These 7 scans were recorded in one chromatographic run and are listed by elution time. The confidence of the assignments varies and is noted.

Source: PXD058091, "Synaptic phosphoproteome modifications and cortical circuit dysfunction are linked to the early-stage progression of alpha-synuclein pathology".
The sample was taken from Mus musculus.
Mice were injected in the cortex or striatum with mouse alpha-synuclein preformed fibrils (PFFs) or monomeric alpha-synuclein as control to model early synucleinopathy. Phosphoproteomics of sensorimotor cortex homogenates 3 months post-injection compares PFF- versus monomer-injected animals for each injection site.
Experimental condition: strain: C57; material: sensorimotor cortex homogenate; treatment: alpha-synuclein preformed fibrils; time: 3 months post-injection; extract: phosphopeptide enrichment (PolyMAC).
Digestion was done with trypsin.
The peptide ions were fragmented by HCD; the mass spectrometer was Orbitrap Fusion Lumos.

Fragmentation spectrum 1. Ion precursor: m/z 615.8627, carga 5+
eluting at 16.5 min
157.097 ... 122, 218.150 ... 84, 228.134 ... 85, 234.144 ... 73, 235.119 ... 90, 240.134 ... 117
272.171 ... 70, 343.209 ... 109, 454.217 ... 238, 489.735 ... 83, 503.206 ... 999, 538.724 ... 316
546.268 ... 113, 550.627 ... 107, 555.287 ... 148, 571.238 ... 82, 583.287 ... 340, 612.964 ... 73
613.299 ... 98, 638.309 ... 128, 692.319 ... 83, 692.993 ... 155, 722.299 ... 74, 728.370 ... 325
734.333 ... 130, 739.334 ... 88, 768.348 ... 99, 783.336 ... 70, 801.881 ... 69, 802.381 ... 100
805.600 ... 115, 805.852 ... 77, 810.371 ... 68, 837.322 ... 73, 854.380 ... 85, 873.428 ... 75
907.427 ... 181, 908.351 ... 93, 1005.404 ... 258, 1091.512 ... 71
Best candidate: EKDTDSTGS[Phospho]PDRDGMQPSPHEPPYHSK
Assignment confidence: possible, 40%
Other candidates: EKDTDS[Phospho]TGSPDRDGMQPSPHEPPYHSK (unlikely, 10%); EKDT[Phospho]DSTGSPDRDGMQPSPHEPPYHSK (unlikely, 5%); EKDTDST[Phospho]GSPDRDGMQPSPHEPPYHSK (unlikely, 5%)
Positional isomers that this scan does not fully resolve.
Peak assignments, assuming the first:
157.097 ... 122 <none>, 218.150 ... 84 <none>, 228.134 ... 85 <none>, 234.144 ... 73 <y2>, 235.119 ... 90 <none>, 240.134 ... 117 <b2-H2O>
272.171 ... 70 <none>, 343.209 ... 109 <none>, 454.217 ... 238 <none>, 489.735 ... 83 <none>, 503.206 ... 999 <none>, 538.724 ... 316 <none>
546.268 ... 113 <y9²⁺>, 550.627 ... 107 <none>, 555.287 ... 148 <none>, 571.238 ... 82 <b5-H2O>, 583.287 ... 340 <none>, 612.964 ... 73 <none>
613.299 ... 98 <y5-H2O>, 638.309 ... 128 <y11²⁺>, 692.319 ... 83 <y18³⁺>, 692.993 ... 155 <none>, 722.299 ... 74 <b14-H3PO4²⁺>, 728.370 ... 325 <y6>
734.333 ... 130 <none>, 739.334 ... 88 <none>, 768.348 ... 99 <none>, 783.336 ... 70 <none>, 801.881 ... 69 <none>, 802.381 ... 100 <none>
805.600 ... 115 <none>, 805.852 ... 77 <none>, 810.371 ... 68 <none>, 837.322 ... 73 <none>, 854.380 ... 85 <none>, 873.428 ... 75 <none>
907.427 ... 181 <none>, 908.351 ... 93 <none>, 1005.404 ... 258 <none>, 1091.512 ... 71 <y9>

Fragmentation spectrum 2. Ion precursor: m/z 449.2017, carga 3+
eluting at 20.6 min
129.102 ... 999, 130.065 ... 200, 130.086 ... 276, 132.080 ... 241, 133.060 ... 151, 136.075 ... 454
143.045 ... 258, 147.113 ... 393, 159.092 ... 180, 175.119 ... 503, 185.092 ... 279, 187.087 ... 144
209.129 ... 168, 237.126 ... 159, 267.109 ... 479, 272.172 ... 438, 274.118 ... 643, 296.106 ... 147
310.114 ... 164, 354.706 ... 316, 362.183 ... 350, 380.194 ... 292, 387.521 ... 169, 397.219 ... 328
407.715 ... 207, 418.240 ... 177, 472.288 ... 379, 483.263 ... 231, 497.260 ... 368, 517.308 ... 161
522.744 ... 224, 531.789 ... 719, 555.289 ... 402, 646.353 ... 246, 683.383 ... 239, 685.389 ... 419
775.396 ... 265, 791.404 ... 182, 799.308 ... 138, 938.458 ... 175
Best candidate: DWDDMKGDHVK
Assignment confidence: confident, 99%
Calculated mass: 1344.5769 Da
Precursor error: +4.8 ppm
Bonds covered: 5 of 10
Order not fixed by the main ion series: D1-W2, G7-V10
Peak assignments:
129.102 ... 999 <y1-H2O>, 130.065 ... 200 <none>, 130.086 ... 276 <y1-NH3>, 132.080 ... 241 <none>, 133.060 ... 151 <none>, 136.075 ... 454 <none>
143.045 ... 258 <none>, 147.113 ... 393 <y1>, 159.092 ... 180 <imm(W)>, 175.119 ... 503 <none>, 185.092 ... 279 <none>, 187.087 ... 144 <none>
209.129 ... 168 <none>, 237.126 ... 159 <none>, 267.109 ... 479 <none>, 272.172 ... 438 <none>, 274.118 ... 643 <a2>, 296.106 ... 147 <none>
310.114 ... 164 <internal GDH>, 354.706 ... 316 <none>, 362.183 ... 350 <none>, 380.194 ... 292 <none>, 387.521 ... 169 <none>, 397.219 ... 328 <none>
407.715 ... 207 <y7²⁺>, 418.240 ... 177 <none>, 472.288 ... 379 <none>, 483.263 ... 231 <none>, 497.260 ... 368 <none>, 517.308 ... 161 <none>
522.744 ... 224 <y9²⁺>, 531.789 ... 719 <none>, 555.289 ... 402 <y5>, 646.353 ... 246 <none>, 683.383 ... 239 <y6>, 685.389 ... 419 <none>
775.396 ... 265 <none>, 791.404 ... 182 <none>, 799.308 ... 138 <none>, 938.458 ... 175 <none>
Probable second peptide in the scan: HELQANC[Carbamidomethyl]YEEVKDR/4 at m/z 448.46, with y1 = 175.119; b2 = 267.109; b3 = 380.194; y3 = 418.240; y4 = 517.308; y5 = 646.353; y6 = 775.396; y7 = 938.458

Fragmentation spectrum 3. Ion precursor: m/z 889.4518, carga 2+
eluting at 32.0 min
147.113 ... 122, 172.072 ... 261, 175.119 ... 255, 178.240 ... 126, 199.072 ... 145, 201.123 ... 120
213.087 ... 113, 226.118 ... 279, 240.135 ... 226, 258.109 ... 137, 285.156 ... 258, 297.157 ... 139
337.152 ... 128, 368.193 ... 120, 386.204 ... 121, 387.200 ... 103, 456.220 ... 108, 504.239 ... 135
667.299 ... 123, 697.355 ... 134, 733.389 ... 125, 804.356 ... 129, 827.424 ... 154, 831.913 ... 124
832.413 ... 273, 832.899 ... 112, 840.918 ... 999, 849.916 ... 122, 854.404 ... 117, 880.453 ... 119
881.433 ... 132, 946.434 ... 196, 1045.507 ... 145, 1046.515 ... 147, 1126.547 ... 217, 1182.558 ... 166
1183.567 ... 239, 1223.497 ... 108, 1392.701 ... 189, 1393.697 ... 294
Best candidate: NGLTPLHVAAHYDNQK
Assignment confidence: confident, 99%
Calculated mass: 1776.8907 Da
Precursor error: -0.9 ppm
Bonds covered: 10 of 15
Order not fixed by the main ion series: N1-G2, P5-L6, D13-Q15
Peak assignments:
147.113 ... 122 <y1>, 172.072 ... 261 <b2>, 175.119 ... 255 <none>, 178.240 ... 126 <none>, 199.072 ... 145 <none>, 201.123 ... 120 <none>
213.087 ... 113 <none>, 226.118 ... 279 <none>, 240.135 ... 226 <none>, 258.109 ... 137 <none>, 285.156 ... 258 <b3>, 297.157 ... 139 <none>
337.152 ... 128 <none>, 368.193 ... 120 <b4-H2O>, 386.204 ... 121 <b4>, 387.200 ... 103 <none>, 456.220 ... 108 <none>, 504.239 ... 135 <y4>
667.299 ... 123 <y5>, 697.355 ... 134 <none>, 733.389 ... 125 <b7>, 804.356 ... 129 <y6>, 827.424 ... 154 <none>, 831.913 ... 124 <none>
832.413 ... 273 <none>, 832.899 ... 112 <none>, 840.918 ... 999 <none>, 849.916 ... 122 <none>, 854.404 ... 117 <none>, 880.453 ... 119 <p-H2O²⁺>
881.433 ... 132 <none>, 946.434 ... 196 <y8>, 1045.507 ... 145 <y9>, 1046.515 ... 147 <y9 isotope>, 1126.547 ... 217 <none>, 1182.558 ... 166 <y10>
1183.567 ... 239 <y10 isotope>, 1223.497 ... 108 <none>, 1392.701 ... 189 <y12>, 1393.697 ... 294 <y12 isotope>

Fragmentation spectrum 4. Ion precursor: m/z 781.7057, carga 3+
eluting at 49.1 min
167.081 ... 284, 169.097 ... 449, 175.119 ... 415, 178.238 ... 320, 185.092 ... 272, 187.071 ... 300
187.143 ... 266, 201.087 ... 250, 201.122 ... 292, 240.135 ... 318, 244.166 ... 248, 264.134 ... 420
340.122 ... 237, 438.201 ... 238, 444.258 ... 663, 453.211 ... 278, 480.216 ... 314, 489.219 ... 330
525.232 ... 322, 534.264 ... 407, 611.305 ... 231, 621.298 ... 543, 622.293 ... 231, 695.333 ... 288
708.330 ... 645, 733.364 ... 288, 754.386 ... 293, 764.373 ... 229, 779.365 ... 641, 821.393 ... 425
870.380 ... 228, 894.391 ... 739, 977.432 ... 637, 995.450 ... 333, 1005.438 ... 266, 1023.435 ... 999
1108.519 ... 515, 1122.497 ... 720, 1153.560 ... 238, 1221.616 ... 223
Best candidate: DSHLPPSSSSLLVEDASSSTGNR
Assignment confidence: confident, 99%
Calculated mass: 2342.0986 Da
Precursor error: -1.4 ppm
Bonds covered: 13 of 22
Order not fixed by the main ion series: D1-H3, P5-S8, S19-N22
Peak assignments:
167.081 ... 284 <internal PS-H2O>, 169.097 ... 449 <none>, 175.119 ... 415 <y1>, 178.238 ... 320 <none>, 185.092 ... 272 <internal PS>, 187.071 ... 300 <internal DA>
187.143 ... 266 <none>, 201.087 ... 250 <none>, 201.122 ... 292 <internal SL>, 240.135 ... 318 <none>, 244.166 ... 248 <none>, 264.134 ... 420 <none>
340.122 ... 237 <b3>, 438.201 ... 238 <none>, 444.258 ... 663 <none>, 453.211 ... 278 <b4>, 480.216 ... 314 <none>, 489.219 ... 330 <b10-H2O²⁺>
525.232 ... 322 <none>, 534.264 ... 407 <y5>, 611.305 ... 231 <b12²⁺>, 621.298 ... 543 <y6>, 622.293 ... 231 <none>, 695.333 ... 288 <none>
708.330 ... 645 <y7>, 733.364 ... 288 <none>, 754.386 ... 293 <none>, 764.373 ... 229 <none>, 779.365 ... 641 <y8>, 821.393 ... 425 <b8>
870.380 ... 228 <none>, 894.391 ... 739 <y9>, 977.432 ... 637 <b10-H2O>, 995.450 ... 333 <b10>, 1005.438 ... 266 <y10-H2O>, 1023.435 ... 999 <y10>
1108.519 ... 515 <b11>, 1122.497 ... 720 <y11>, 1153.560 ... 238 <none>, 1221.616 ... 223 <b12>

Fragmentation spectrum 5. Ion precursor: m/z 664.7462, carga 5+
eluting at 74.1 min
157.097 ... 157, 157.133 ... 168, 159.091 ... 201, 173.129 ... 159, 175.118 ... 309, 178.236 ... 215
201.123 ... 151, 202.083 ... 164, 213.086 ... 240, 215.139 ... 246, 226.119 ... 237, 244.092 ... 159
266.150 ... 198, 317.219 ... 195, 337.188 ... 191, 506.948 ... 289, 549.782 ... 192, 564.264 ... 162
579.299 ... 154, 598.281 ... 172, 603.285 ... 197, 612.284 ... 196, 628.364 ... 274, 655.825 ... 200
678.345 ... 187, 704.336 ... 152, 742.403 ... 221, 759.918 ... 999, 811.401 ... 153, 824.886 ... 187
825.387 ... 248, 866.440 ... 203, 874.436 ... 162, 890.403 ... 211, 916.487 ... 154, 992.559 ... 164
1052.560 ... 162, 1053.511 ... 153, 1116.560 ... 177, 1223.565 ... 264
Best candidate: NSSAITS[Phospho]PKGSLPPAALEPQTTVIHNPVDGIK
Assignment confidence: possible, 55%
Other candidates: NSS[Phospho]AITSPKGSLPPAALEPQTTVIHNPVDGIK (unlikely, 15%); NSSAIT[Phospho]SPKGSLPPAALEPQTTVIHNPVDGIK (unlikely, 10%); NSSAITSPKGS[Phospho]LPPAALEPQTTVIHNPVDGIK (unlikely, 10%)
Positional isomers that this scan does not fully resolve.
Peak assignments, assuming the first:
157.097 ... 157 <none>, 157.133 ... 168 <none>, 159.091 ... 201 <none>, 173.129 ... 159 <none>, 175.118 ... 309 <none>, 178.236 ... 215 <none>
201.123 ... 151 <none>, 202.083 ... 164 <b2>, 213.086 ... 240 <none>, 215.139 ... 246 <none>, 226.119 ... 237 <none>, 244.092 ... 159 <none>
266.150 ... 198 <internal PPA>, 317.219 ... 195 <y3>, 337.188 ... 191 <internal PPAA>, 506.948 ... 289 <y14³⁺>, 549.782 ... 192 <none>, 564.264 ... 162 <none>
579.299 ... 154 <none>, 598.281 ... 172 <none>, 603.285 ... 197 <b12-H2O²⁺>, 612.284 ... 196 <b12²⁺>, 628.364 ... 274 <y6>, 655.825 ... 200 <none>
678.345 ... 187 <none>, 704.336 ... 152 <none>, 742.403 ... 221 <y7>, 759.918 ... 999 <y14²⁺>, 811.401 ... 153 <none>, 824.886 ... 187 <none>
825.387 ... 248 <none>, 866.440 ... 203 <none>, 874.436 ... 162 <none>, 890.403 ... 211 <none>, 916.487 ... 154 <y17²⁺>, 992.559 ... 164 <y9>
1052.560 ... 162 <none>, 1053.511 ... 153 <none>, 1116.560 ... 177 <none>, 1223.565 ... 264 <b12>

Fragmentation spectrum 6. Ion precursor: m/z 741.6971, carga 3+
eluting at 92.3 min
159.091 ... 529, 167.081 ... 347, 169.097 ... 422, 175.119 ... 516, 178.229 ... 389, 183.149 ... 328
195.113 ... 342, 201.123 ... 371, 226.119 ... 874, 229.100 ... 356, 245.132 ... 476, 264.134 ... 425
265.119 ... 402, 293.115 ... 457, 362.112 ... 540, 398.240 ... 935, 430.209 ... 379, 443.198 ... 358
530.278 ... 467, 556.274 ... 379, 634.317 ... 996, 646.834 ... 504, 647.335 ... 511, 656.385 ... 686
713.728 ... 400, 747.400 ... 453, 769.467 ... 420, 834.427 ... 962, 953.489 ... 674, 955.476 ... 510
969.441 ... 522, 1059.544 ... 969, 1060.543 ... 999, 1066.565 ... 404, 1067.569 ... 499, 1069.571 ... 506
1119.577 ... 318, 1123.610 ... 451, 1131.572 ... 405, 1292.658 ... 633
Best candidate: LMLFS[Phospho]PPGQLPQSLSSPSTR
Assignment confidence: probable, 90%
Calculated mass: 2222.0807 Da
Precursor error: -5.0 ppm
Bonds covered: 6 of 19
Order not fixed by the main ion series: L1-M2, L3-L10, P11-Q12, S15-T19
Peak assignments:
159.091 ... 529 <none>, 167.081 ... 347 <none>, 169.097 ... 422 <none>, 175.119 ... 516 <y1>, 178.229 ... 389 <none>, 183.149 ... 328 <none>
195.113 ... 342 <none>, 201.123 ... 371 <none>, 226.119 ... 874 <none>, 229.100 ... 356 <none>, 245.132 ... 476 <b2>, 264.134 ... 425 <none>
265.119 ... 402 <none>, 293.115 ... 457 <none>, 362.112 ... 540 <internal S[Phospho]PP>, 398.240 ... 935 <none>, 430.209 ... 379 <none>, 443.198 ... 358 <none>
530.278 ... 467 <y10²⁺>, 556.274 ... 379 <none>, 634.317 ... 996 <y6>, 646.834 ... 504 <none>, 647.335 ... 511 <none>, 656.385 ... 686 <none>
713.728 ... 400 <none>, 747.400 ... 453 <y7>, 769.467 ... 420 <none>, 834.427 ... 962 <y8>, 953.489 ... 674 <b9-H3PO4>, 955.476 ... 510 <none>
969.441 ... 522 <none>, 1059.544 ... 969 <y10>, 1060.543 ... 999 <y10 isotope>, 1066.565 ... 404 <b10-H3PO4>, 1067.569 ... 499 <b10-H3PO4 isotope>, 1069.571 ... 506 <none>
1119.577 ... 318 <none>, 1123.610 ... 451 <none>, 1131.572 ... 405 <none>, 1292.658 ... 633 <none>

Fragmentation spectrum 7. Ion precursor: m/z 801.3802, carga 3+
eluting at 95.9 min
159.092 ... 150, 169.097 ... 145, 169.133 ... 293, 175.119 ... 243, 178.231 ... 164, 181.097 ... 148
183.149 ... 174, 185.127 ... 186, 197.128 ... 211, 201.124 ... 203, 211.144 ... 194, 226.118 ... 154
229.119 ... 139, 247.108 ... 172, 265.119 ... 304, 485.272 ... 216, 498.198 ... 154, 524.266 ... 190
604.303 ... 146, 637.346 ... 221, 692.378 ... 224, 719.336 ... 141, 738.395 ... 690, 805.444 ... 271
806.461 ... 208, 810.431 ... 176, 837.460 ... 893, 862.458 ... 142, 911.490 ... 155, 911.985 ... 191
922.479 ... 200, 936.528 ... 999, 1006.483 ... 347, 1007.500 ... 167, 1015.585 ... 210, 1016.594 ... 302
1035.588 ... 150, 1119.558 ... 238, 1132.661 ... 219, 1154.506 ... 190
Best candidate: EYGS[Phospho]PLKAYT[Phospho]PVVVTLWYR
Assignment confidence: likely, 65%
Other candidates: EYGS[Phospho]PLKAY[Phospho]TPVVVTLWYR (unlikely, 10%); EY[Phospho]GS[Phospho]PLKAYTPVVVTLWYR (unlikely, 5%)
Positional isomers that this scan does not fully resolve.
Peak assignments, assuming the first:
159.092 ... 150 <imm(W)>, 169.097 ... 145 <none>, 169.133 ... 293 <internal PV-CO>, 175.119 ... 243 <y1>, 178.231 ... 164 <none>, 181.097 ... 148 <none>
183.149 ... 174 <internal PL-CO>, 185.127 ... 186 <none>, 197.128 ... 211 <internal PV>, 201.124 ... 203 <internal VT>, 211.144 ... 194 <internal PL>, 226.118 ... 154 <none>
229.119 ... 139 <none>, 247.108 ... 172 <none>, 265.119 ... 304 <a2>, 485.272 ... 216 <none>, 498.198 ... 154 <none>, 524.266 ... 190 <y3>
604.303 ... 146 <none>, 637.346 ... 221 <y4>, 692.378 ... 224 <none>, 719.336 ... 141 <none>, 738.395 ... 690 <y5>, 805.444 ... 271 <none>
806.461 ... 208 <none>, 810.431 ... 176 <none>, 837.460 ... 893 <y6>, 862.458 ... 142 <none>, 911.490 ... 155 <none>, 911.985 ... 191 <none>
922.479 ... 200 <none>, 936.528 ... 999 <y7>, 1006.483 ... 347 <none>, 1007.500 ... 167 <none>, 1015.585 ... 210 <none>, 1016.594 ... 302 <none>
1035.588 ... 150 <y8>, 1119.558 ... 238 <none>, 1132.661 ... 219 <y9>, 1154.506 ... 190 <none>